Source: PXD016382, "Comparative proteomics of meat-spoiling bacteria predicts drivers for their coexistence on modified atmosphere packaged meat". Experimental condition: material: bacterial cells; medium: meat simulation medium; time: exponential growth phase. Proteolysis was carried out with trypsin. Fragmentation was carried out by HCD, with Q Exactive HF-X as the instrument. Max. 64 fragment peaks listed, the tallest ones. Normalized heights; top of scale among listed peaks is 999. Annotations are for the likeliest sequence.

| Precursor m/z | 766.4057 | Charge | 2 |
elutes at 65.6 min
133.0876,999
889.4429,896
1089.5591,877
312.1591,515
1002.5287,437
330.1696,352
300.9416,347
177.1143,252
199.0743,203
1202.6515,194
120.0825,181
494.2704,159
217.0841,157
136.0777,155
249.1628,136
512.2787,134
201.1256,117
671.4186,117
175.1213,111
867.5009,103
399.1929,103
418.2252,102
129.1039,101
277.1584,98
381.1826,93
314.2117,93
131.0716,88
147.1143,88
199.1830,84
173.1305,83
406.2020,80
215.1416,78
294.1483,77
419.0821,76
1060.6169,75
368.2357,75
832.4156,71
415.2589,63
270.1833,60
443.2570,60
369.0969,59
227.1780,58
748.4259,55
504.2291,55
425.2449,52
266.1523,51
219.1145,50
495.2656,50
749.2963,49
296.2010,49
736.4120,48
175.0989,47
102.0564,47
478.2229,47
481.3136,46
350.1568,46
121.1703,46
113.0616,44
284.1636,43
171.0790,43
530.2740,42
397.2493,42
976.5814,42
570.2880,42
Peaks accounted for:
a1: 102.0564
imm. F: 120.0825
SL-CO internal: 173.1305
y1: 175.1213
b2-H2O: 199.0743
LL-CO internal: 199.1830
SL internal: 201.1256
b2: 217.0841
LL internal: 227.1780
SLL-H2O internal: 296.2010
b3-H2O: 312.1591
SLL internal: 314.2117
b3: 330.1696
a4: 415.2589
y3: 418.2252
b4-H2O: 425.2449
b4: 443.2570
b5-H2O: 512.2787
y7: 832.4156
y8: 889.4429
y9: 1002.5287
y10: 1089.5591
y11: 1202.6515
Match: ESLLSLGN(-nh3)GFLGWR (prob. 70%)